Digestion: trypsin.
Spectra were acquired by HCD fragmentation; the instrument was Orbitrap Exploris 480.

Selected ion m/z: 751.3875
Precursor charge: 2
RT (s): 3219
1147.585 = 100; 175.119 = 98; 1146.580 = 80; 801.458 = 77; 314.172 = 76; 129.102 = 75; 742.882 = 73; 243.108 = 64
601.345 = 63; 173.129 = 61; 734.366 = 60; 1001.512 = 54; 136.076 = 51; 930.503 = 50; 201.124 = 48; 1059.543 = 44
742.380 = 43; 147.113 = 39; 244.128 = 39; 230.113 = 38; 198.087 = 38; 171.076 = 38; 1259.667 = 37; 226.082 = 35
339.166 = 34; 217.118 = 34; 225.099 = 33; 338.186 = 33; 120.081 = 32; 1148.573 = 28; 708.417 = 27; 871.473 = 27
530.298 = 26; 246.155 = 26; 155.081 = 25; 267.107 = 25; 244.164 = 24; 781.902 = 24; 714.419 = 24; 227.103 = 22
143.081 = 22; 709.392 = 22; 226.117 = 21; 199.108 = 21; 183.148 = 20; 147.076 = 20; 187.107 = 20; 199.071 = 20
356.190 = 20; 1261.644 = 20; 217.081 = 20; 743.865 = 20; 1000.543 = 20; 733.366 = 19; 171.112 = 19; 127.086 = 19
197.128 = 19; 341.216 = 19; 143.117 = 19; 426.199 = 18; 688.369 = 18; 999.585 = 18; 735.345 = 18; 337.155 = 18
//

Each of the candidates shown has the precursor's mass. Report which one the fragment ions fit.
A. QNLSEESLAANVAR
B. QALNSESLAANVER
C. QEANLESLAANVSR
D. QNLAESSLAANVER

Result: A, QNLSEESLAANVAR. b and y ion matches: 12 for A, 1 for B, 2 for C and 5 for D.

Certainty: secure, 99%
Assignments: 1147.59 y11+i, 175.12 y1, 1146.58 y11, 801.46 y8, 742.88 precursor-NH3(2+), 243.11 b2, 601.35 y6, 930.50 y9, 1059.54 y10, 742.38 precursor-H2O(2+), 1259.67 y12, 226.08 b2-NH3, 339.17 b3-NH3, 225.10 b2-H2O, 338.19 b3-H2O, 530.30 y5, 246.16 y2, 714.42 y7, 356.19 b3, 426.20 b4-NH3